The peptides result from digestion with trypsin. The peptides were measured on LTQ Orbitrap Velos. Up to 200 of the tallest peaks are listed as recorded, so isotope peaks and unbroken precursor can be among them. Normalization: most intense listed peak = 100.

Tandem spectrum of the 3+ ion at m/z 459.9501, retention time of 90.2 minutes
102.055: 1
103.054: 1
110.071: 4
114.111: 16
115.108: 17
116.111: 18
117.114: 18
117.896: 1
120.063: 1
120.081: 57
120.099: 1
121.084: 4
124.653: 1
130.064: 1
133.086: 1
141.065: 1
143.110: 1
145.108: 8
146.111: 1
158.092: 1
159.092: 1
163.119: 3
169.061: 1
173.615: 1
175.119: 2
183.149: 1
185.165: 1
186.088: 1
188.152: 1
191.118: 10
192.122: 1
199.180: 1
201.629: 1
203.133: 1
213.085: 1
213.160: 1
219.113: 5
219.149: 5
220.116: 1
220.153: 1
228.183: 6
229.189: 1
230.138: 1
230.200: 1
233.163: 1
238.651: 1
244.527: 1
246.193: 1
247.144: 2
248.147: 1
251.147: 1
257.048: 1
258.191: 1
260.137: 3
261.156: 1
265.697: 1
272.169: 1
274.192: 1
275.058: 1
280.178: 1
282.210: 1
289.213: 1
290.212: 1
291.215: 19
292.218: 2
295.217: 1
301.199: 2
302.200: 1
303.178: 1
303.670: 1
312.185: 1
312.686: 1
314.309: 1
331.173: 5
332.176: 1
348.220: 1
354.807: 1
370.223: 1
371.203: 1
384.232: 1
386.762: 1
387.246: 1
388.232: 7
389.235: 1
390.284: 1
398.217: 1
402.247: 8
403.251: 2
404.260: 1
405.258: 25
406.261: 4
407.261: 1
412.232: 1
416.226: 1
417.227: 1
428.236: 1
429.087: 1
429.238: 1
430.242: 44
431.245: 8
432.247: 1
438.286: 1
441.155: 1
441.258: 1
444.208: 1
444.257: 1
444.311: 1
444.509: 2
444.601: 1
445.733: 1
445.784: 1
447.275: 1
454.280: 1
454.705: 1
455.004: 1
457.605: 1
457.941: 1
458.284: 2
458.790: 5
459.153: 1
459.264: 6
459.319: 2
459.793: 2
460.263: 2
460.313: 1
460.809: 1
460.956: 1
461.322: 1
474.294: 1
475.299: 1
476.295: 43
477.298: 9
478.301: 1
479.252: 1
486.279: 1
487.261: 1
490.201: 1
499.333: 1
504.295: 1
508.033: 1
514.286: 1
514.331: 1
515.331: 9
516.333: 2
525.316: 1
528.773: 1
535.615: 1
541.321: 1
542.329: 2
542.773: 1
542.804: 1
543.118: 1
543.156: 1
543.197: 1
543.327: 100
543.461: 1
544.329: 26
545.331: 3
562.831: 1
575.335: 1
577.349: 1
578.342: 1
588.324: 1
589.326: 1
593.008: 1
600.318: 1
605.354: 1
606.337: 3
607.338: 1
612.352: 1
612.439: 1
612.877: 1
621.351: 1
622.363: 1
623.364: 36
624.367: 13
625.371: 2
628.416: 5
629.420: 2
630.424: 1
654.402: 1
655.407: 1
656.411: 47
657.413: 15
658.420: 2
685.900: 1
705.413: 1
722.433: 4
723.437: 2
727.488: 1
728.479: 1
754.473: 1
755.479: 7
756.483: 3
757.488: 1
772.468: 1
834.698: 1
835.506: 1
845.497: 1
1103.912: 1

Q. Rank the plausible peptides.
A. [iTRAQ4plex]-DAVLLVFANK[iTRAQ4plex] - confident

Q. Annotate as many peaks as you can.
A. 543.327 b4, 120.081 Imm-F, 656.411 b5, 430.242 b3, 476.295 y3, 623.364 y4, 544.329 b4 isotope, 405.258 y2, 291.215 y1, 116.111 reporter ion, 117.114 reporter ion, 115.108 reporter ion, 114.111 reporter ion, 657.413 b5 isotope, 624.367 y4 isotope, 191.118 int FA-CO, 477.298 y3 isotope, 515.331 a4, 402.247 a3, 431.245 b3 isotope, 145.108 cleaved tag, 388.232 y2-NH3, 755.479 b6, 331.173 b2, 219.113 int FA, 628.416 a5, 219.149 int VF-CO, 121.084 Imm-F isotope, 406.261 y2 isotope, 722.433 y5, 545.331 b4 2nd isotope, 756.483 b6 isotope, 606.337 y4-NH3, 260.137 b1, 292.218 y1 isotope, 247.144 int VF, 658.420 b5 2nd isotope, 516.333 a4 isotope, 723.437 y5 isotope, 458.284 y3-H2O, 403.251 a3 isotope, 629.420 a5 isotope, 625.371 y4 2nd isotope, 605.354 y4-H2O, 389.235 y2-NH3 isotope, 192.122 int FA-CO isotope, 185.165 int VL-CO, 303.178 a2, 432.247 b3 2nd isotope, 230.138 y3-NH3++, 727.488 a6, 478.301 y3 2nd isotope, 220.153 int VF-CO isotope, 607.338 y4-NH3 isotope, 412.232 b3-H2O, 312.185 y4++, 332.176 b2 isotope, 238.651 y3++, 757.488 b6 2nd isotope, 220.116 int FA isotope, 407.261 y2 2nd isotope, 213.160 int VL, 525.316 b4-H2O, 312.686 y4++ isotope, 705.413 y5-NH3, 387.246 y2-H2O, 186.088 int AN, 303.670 y4-NH3++, 158.092 int AN-CO, 146.111 cleaved tag isotope, 203.133 y2++, 630.424 a5 2nd isotope, 274.192 y1-NH3, 248.147 int VF isotope

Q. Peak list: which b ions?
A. b1, b2, b3, b4, b5 and b6.

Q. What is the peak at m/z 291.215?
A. It is y1 at m/z 291.215: the last residue (K), charge 1+.

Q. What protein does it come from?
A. ADP-ribosylation factor 1 (ARF1, P84077), residues 118 to 127 (other genes whose proteins hold it: 2).

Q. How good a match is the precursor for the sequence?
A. The calculated value is m/z 459.9497, and the resulting error is +1.0 ppm.